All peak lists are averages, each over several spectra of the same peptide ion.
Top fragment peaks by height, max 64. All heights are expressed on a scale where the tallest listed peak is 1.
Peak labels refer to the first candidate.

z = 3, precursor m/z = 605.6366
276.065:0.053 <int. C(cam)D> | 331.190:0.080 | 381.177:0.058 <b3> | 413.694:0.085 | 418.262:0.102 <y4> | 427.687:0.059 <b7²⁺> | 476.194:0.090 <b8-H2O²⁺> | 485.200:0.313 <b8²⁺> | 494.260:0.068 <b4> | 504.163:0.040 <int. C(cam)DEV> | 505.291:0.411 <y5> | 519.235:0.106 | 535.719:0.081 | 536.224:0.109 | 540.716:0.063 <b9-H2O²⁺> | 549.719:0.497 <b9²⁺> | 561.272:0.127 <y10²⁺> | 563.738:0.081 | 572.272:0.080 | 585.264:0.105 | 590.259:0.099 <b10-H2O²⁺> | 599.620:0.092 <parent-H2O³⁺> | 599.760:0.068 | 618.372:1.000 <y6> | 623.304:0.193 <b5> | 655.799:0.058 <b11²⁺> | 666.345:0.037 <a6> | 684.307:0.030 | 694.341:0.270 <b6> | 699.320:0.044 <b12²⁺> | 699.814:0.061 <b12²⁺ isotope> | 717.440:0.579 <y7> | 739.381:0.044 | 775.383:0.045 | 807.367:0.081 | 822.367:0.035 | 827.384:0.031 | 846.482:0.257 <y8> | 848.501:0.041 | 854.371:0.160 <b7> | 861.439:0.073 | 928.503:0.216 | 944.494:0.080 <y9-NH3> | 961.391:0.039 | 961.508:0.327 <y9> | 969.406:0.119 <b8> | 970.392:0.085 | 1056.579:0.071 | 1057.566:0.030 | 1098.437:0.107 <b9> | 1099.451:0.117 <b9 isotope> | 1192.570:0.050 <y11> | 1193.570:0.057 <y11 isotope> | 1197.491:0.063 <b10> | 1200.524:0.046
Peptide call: HKDIEAC(cam)DEVISASIK
How sure: 0.99
Calculated mass: 1813.8880 Da
Matched intensity: 77%
Order not fixed by the main ion series: H1-D3, A13-K16

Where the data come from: The sample derives from Zea mays. The spectra were recorded with CID fragmentation.